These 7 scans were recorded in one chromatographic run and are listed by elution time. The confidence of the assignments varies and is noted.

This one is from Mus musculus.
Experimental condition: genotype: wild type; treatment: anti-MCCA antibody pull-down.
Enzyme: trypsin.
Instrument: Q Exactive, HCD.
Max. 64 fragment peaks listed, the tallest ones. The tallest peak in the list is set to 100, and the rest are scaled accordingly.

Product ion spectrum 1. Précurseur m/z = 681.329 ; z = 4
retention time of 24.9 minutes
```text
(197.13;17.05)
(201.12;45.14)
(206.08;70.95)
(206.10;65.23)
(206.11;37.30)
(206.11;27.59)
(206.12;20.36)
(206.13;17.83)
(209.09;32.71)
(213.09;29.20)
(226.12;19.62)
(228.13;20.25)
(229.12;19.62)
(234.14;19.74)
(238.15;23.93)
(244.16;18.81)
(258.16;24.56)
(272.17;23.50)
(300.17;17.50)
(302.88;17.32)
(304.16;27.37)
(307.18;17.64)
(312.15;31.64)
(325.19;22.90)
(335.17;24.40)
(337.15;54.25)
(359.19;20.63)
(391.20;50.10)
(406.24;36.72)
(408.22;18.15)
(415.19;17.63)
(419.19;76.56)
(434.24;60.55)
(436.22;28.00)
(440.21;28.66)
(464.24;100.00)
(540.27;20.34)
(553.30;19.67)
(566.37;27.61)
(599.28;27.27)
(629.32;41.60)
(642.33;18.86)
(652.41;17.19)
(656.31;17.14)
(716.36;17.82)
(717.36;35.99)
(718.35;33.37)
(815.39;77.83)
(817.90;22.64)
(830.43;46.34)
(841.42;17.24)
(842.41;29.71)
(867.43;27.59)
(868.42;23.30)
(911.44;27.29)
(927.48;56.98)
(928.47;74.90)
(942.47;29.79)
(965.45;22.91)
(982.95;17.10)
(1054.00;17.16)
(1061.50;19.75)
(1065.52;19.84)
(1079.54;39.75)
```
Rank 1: IWDLNM[Oxidation]EN[Deamidated]RPVETYQVHEYLR
Est. probability: 5%
Could also be: IWDLNM[Oxidation]ENRPVETYQVHEYLR selected as M+1 (5%); IWDLN[Deamidated]M[Oxidation]ENRPVETYQVHEYLR (5%); IWDLNM[Oxidation]ENRPVETYQ[Deamidated]VHEYLR (5%)
Peaks accounted for under the best match:
- 272.17: a(2)
- 300.17: b(2)
- 359.19: y(5)^2
- 415.19: b(3)
- 434.24: y(3)-NH3
- 717.36: y(5)

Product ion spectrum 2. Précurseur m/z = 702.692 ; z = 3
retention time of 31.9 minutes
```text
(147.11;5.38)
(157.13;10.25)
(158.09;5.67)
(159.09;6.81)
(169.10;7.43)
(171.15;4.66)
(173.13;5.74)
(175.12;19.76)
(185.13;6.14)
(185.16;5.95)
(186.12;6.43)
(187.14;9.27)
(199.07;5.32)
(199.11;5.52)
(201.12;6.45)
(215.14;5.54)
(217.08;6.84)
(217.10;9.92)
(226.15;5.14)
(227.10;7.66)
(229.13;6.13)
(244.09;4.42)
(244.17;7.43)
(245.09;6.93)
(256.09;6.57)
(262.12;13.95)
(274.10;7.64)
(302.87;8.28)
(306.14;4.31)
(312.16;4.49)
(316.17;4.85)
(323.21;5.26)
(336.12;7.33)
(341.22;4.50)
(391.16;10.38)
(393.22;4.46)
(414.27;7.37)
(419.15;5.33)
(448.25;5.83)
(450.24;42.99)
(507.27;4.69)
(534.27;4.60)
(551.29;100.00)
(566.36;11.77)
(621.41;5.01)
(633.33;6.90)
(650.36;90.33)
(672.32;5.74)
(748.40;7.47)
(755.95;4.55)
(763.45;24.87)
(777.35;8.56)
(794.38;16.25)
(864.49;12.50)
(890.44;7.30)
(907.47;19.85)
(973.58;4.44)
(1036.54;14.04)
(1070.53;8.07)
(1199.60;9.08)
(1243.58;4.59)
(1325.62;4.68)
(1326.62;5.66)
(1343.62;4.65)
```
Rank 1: FNEFK[Carbamidomethyl]ALYGDTLVTGFAR
Est. probability: 70%
Peaks accounted for:
- 157.13: int. AL-CO
- 158.09: y(1)-NH3
- 173.13: int. VT-CO
- 175.12: y(1)
- 185.13: int. AL
- 187.14: int. TL-CO
- 199.07: int. DT-H2O
- 201.12: int. VT
- 215.14: int. TL
- 217.08: int. DT
- 229.13: y(2)-NH3
- 244.09: int. NE
- 245.09: b(2)-NH3
- 256.09: int. GDT-H2O
- 262.12: b(2)
- 274.10: int. GDT
- 306.14: int. TGF
- 336.12: int. YGD
- 391.16: b(3)
- 393.22: y(3)
- 450.24: y(4)
- 534.27: y(5)-NH3
- 551.29: y(5)
- 633.33: y(6)-NH3
- 650.36: y(6)
- 672.32: b(11)^2
- 763.45: y(7)
- 777.35: b(6)-NH3
- 794.38: b(6)
- 864.49: y(8)
- 890.44: b(7)-NH3
- 907.47: b(7)
- 1036.54: y(10)
- 1070.53: b(8)
- 1199.60: y(11)
- 1325.62: b(11)-H2O
- 1326.62: b(11)-H2O+i
- 1343.62: b(11)

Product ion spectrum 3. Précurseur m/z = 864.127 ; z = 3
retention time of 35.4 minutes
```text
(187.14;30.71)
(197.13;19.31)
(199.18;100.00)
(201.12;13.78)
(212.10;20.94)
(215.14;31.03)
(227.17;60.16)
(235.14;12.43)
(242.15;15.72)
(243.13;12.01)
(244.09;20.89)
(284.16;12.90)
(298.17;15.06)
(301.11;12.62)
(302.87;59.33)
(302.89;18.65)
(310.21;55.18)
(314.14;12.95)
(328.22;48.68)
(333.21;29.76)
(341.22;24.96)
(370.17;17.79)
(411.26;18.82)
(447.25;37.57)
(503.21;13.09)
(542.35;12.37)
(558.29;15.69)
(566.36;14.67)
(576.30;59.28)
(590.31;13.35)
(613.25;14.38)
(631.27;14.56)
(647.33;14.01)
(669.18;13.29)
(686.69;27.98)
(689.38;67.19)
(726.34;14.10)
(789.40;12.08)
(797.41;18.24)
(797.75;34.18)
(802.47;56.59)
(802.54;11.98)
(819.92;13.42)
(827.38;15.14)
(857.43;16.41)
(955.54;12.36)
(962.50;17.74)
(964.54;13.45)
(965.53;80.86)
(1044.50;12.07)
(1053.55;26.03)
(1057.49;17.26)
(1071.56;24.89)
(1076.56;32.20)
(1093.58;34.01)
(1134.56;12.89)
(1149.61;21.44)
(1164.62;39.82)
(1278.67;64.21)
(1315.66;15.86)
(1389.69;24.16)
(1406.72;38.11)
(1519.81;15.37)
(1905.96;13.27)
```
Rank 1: IITITGTQDQIQNAQYLLQ[Deamidated]NSVK
Est. probability: 98%
Modifications: deamidation on Q19
Calculated mass: 2589.3650 Da
Share of listed intensity explained: 63%
Backbone bonds with an ion: 14 of 22
Protein match: Heterogeneous nuclear ribonucleoprotein K (Hnrnpk, P61979)
Residues the ladder does not order: I4-T5, G6-Q10, S21-K23
Peaks accounted for:
- 187.14: int. IT-CO
- 197.13: int. IT-H2O
- 199.18: a(2)
- 215.14: int. IT
- 227.17: b(2)
- 242.15: int. QI
- 243.13: int. LQ[Deamidated]
- 244.09: int. QD
- 310.21: b(3)-H2O
- 314.14: int. QNA
- 328.22: b(3)
- 333.21: y(3)
- 447.25: y(4)
- 542.35: b(5)
- 558.29: y(5)-H2O
- 576.30: y(5)
- 689.38: y(6)
- 802.47: y(7)
- 965.53: y(8)
- 1053.55: b(10)-H2O
- 1071.56: b(10)
- 1076.56: y(9)-NH3
- 1093.58: y(9)
- 1164.62: y(10)
- 1278.67: y(11)
- 1389.69: y(12)-NH3
- 1406.72: y(12)
- 1519.81: y(13)

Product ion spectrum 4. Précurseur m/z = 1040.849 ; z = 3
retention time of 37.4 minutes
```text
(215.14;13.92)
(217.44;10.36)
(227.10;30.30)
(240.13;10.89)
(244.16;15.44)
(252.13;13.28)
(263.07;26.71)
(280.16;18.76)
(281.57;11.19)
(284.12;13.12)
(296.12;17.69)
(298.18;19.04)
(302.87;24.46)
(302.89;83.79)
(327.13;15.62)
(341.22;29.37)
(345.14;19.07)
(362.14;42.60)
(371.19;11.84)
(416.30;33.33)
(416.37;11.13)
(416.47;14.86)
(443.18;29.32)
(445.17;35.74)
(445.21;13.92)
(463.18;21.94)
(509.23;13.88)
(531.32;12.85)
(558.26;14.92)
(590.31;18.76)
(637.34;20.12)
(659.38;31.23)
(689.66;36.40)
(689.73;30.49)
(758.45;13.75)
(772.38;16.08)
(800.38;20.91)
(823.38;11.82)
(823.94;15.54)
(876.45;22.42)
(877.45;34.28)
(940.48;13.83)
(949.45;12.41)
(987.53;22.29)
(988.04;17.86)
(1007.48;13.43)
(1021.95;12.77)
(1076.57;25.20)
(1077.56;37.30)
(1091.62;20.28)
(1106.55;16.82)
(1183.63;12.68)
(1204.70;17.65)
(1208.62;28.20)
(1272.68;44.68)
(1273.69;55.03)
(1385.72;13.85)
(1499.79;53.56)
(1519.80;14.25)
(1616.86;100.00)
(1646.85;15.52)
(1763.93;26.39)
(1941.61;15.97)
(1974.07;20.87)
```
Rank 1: M[Oxidation]DVTIEPSEEPLFPADELYGIVGAN[Deamidated]LKR
Est. probability: 98%
Modifications: oxidation on M1 and deamidation on N25
Calculated mass: 3119.5373 Da
Share of listed intensity explained: 37%
Backbone bonds with an ion: 14 of 27
Protein match: Methylcrotonoyl-CoA carboxylase beta chain, mitochondrial (Mccc2, Q3ULD5)
Residues the ladder does not order: M1-D2, I5-E6, P7-E10, P11-L12, A15-E17, Y19-I21, G23-A24, L26-R28
Peaks accounted for:
- 263.07: b(2)
- 284.12: int. PAD
- 341.22: int. IVGA
- 362.14: b(3)
- 416.30: y(3)
- 443.18: int. EPSE
- 445.17: b(4)-H2O
- 463.18: b(4)
- 531.32: y(4)
- 558.26: b(5)-H2O
- 659.38: y(6)
- 758.45: y(7)
- 987.53: y(18)^2
- 1091.62: y(10)
- 1204.70: y(11)
- 1208.62: y(22)^2
- 1519.80: y(14)
- 1616.86: y(15)
- 1763.93: y(16)
- 1974.07: y(18)

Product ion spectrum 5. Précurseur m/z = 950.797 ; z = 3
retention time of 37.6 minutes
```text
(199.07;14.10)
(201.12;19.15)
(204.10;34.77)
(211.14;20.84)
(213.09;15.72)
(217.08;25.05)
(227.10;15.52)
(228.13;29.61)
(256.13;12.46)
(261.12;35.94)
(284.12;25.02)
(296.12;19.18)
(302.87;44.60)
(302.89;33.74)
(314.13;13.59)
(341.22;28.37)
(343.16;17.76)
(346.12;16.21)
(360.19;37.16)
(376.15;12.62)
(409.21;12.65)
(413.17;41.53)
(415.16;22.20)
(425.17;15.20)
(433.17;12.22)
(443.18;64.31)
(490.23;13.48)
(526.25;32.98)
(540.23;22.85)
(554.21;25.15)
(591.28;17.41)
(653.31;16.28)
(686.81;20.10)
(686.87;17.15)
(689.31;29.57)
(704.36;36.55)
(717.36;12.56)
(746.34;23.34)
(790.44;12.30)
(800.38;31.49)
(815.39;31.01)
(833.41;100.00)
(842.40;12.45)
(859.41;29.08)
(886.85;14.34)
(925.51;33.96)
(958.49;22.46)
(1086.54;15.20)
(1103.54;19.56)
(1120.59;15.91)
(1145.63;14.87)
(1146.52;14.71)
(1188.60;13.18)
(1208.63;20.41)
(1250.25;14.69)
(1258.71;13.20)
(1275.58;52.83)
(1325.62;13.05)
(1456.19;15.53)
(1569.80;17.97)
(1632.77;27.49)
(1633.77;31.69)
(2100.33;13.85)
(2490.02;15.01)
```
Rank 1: KM[Oxidation]DVTIEPSEEPLFPADELYGIVGAN
Est. probability: 90%
Modifications: oxidation on M2
Calculated mass: 2849.3681 Da
Share of listed intensity explained: 54%
Backbone bonds with an ion: 11 of 25
Protein match: Methylcrotonoyl-CoA carboxylase beta chain, mitochondrial (Mccc2, Q3ULD5)
Termini: one end was not made by the enzyme
Residues the ladder does not order: K1-V4, P8-E10, L13-F14, P15-I22, A25-N26
Peaks accounted for:
- 204.10: y(2)
- 228.13: int. VGA
- 261.12: y(3)
- 284.12: int. PAD
- 296.12: int. EPS-H2O
- 314.13: int. EPS
- 341.22: int. IVGA
- 343.16: y(4)-NH3
- 346.12: int. SEE
- 360.19: y(4)
- 413.17: int. PADE
- 443.18: int. EPSE
- 490.23: b(4)
- 526.25: int. PADEL
- 540.23: int. PSEEP
- 591.28: b(5)
- 653.31: int. PSEEPL
- 686.81: b(12)^2
- 689.31: int. PADELY
- 704.36: b(6)
- 815.39: b(7)-H2O
- 833.41: b(7)
- 1103.54: y(11)-H2O
- 1146.52: b(10)
- 1275.58: b(11)
- 1632.77: b(14)
- 1633.77: b(14)+i

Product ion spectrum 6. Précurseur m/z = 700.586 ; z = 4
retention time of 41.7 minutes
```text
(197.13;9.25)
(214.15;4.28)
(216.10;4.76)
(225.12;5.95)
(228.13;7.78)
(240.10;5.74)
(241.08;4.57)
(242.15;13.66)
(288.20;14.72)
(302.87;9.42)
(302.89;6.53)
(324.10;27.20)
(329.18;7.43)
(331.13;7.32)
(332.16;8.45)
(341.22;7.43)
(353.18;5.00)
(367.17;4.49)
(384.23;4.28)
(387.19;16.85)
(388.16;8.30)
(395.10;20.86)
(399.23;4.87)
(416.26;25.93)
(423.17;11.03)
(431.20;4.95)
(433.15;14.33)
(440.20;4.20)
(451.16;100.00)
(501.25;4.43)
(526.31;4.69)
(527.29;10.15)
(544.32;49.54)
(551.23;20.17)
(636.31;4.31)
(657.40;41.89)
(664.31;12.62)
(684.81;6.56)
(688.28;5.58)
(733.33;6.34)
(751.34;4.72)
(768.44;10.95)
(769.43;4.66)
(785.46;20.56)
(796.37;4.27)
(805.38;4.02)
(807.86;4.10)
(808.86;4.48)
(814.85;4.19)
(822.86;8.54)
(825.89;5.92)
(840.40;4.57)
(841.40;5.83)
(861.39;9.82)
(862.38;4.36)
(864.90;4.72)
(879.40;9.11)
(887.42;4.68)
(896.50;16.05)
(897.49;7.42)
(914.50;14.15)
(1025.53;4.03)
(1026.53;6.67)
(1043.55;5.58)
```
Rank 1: YC[Carbamidomethyl]VQLSQIQAQISALEEQLQQIR and an iron(III) ion in place of three protons (+52.911 Da), position not fixed by the fragments
Est. probability: 90%
Protein match: Keratin, type I cytoskeletal 10 (KRT10, P13645)
Peaks accounted for:
- 214.15: int. QL-CO
- 216.10: int. SQ
- 228.13: int. VQ
- 242.15: int. QL
- 288.20: y(2)
- 324.10: b(2)
- 329.18: int. QLS
- 341.22: int. VQL
- 388.16: int. C[Carbamidomethyl]VQ
- 399.23: y(3)-NH3
- 416.26: y(3)
- 423.17: b(3)
- 501.25: int. C[Carbamidomethyl]VQL
- 526.31: y(4)-H2O
- 527.29: y(4)-NH3
- 544.32: y(4)
- 551.23: b(4)
- 636.31: a(5)
- 657.40: y(5)
- 664.31: b(5)
- 733.33: b(6)-H2O
- 751.34: b(6)
- 768.44: y(6)-NH3
- 785.46: y(6)
- 796.37: y(13)-NH3^2
- 840.40: y(14)^2
- 861.39: b(7)-H2O
- 879.40: b(7)
- 896.50: y(7)-H2O
- 914.50: y(7)

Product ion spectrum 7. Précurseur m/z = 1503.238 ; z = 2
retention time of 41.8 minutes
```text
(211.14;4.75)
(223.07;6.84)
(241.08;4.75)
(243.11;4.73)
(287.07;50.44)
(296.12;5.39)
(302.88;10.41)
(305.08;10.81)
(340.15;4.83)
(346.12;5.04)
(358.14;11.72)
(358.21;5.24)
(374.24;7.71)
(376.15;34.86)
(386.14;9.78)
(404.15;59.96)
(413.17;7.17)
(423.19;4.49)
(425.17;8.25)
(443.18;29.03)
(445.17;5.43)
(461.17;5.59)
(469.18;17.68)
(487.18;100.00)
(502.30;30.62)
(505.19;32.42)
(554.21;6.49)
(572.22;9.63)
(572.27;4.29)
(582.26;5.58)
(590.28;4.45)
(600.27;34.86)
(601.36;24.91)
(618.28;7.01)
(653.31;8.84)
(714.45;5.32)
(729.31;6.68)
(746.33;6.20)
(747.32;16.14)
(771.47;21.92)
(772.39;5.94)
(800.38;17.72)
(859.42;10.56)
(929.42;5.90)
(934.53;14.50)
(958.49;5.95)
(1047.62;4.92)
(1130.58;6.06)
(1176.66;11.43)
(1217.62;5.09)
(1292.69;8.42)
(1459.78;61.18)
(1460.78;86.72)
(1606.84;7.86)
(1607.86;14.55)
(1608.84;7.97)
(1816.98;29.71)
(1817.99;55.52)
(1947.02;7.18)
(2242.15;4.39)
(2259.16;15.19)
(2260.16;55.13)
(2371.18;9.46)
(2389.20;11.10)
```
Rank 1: [Acetyl]-M[Oxidation]DVTIEPSEEPLFPADELYGIVGANLK
Est. probability: 90%
Modifications: acetylation on the N-terminus and oxidation on M1
Calculated mass: 3004.4627 Da
Share of listed intensity explained: 75%
Backbone bonds with an ion: 16 of 26
Protein match: Methylcrotonoyl-CoA carboxylase beta chain, mitochondrial (Mccc2, Q3ULD5)
Residues the ladder does not order: M1-D2, P7-E10, P11-L12, P14-D16, G23-A24, N25-K27
Peaks accounted for:
- 211.14: int. PL
- 241.08: b(2)-CH4SO
- 243.11: int. GAN
- 287.07: b(2)-H2O
- 305.08: b(2)
- 340.15: b(3)-CH4SO
- 346.12: int. SEE
- 358.21: int. PLF
- 374.24: y(3)
- 376.15: a(3)
- 386.14: b(3)-H2O
- 404.15: b(3)
- 413.17: int. PADE
- 443.18: int. EPSE
- 487.18: b(4)-H2O
- 502.30: y(5)
- 505.19: b(4)
- 590.28: a(5)
- 600.27: b(5)-H2O
- 601.36: y(6)
- 618.28: b(5)
- 653.31: int. PSEEPL
- 714.45: y(7)
- 729.31: b(6)-H2O
- 747.32: b(6)
- 771.47: y(8)
- 934.53: y(9)
- 1047.62: y(10)
- 1176.66: y(11)
- 1459.78: y(14)
- 1460.78: y(14)+i
- 1606.84: y(15)
- 1816.98: y(17)
- 1817.99: y(17)+i
- 2259.16: y(21)
- 2371.18: y(22)-NH3